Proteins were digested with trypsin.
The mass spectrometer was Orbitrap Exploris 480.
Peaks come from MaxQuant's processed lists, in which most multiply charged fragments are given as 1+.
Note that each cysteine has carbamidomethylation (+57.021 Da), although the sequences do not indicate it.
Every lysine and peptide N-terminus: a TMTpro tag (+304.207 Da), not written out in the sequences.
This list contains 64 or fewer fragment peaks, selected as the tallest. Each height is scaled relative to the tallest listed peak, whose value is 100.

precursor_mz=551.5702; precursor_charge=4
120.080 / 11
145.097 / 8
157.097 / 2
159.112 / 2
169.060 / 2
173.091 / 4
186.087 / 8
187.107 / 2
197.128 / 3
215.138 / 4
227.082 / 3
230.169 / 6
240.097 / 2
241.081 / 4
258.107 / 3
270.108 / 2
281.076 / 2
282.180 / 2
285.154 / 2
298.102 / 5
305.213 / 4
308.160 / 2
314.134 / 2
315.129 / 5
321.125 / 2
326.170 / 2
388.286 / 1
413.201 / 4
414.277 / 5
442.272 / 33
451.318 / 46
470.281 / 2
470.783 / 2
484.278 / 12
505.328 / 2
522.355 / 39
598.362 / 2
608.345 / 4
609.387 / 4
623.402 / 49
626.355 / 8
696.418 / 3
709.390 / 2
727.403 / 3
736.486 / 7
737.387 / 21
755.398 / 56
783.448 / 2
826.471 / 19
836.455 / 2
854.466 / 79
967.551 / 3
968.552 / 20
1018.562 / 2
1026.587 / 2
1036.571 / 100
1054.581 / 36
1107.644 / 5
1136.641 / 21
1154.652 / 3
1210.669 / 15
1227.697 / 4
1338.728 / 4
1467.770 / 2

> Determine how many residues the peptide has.
15 residues.

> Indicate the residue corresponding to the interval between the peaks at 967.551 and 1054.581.
The interval measures 87.030 and matches serine (S), residue mass 87.032.

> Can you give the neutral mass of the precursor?
The neutral mass is 2202.252 Da, from (m/z − 1.00728) × 4.

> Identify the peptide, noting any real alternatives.
HPSEVLSVGQEITAK, confident

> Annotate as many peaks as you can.
145.097 is int(TA-CO), 157.097 is int(VG), 159.112 is int(SV-CO), 173.091 is int(TA), 186.087 is int(GQ), 187.107 is int(SV), 197.128 is int(IT-H2O), 215.138 is int(IT), 240.097 is int(QE-H2O), 258.107 is int(QE), 285.154 is int(VGQ), 305.213 is intact tag, 314.134 is int(PSE), 315.129 is int(GQE), 413.201 is int(PSEV), 414.277 is a1, 442.272 is b1, 451.318 is y1, 484.278 is b6 2+, 505.328 is y2-NH3, 522.355 is y2, 598.362 is a3, 608.345 is b3-H2O, 623.402 is y3, 626.355 is b3, 727.403 is a4, 736.486 is y4, 737.387 is b4-H2O, 755.398 is b4, 826.471 is a5, 836.455 is b5-H2O, 854.466 is b5, 967.551 is b6, 1026.587 is a7, 1036.571 is b7-H2O, 1054.581 is b7, 1210.669 is b9, 1338.728 is b10, 1467.770 is b11

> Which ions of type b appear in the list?
b1, b3, b4, b5, b6, b7, b9, b10 and b11.

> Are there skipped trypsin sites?
Missed cleavages: none.

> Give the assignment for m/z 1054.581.
The peak at m/z 1054.581 comes from b7, that is, the first 7 residues (HPSEVLS), charge 1+.

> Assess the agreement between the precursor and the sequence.
Theoretical m/z 551.5699; mass error +0.5 ppm.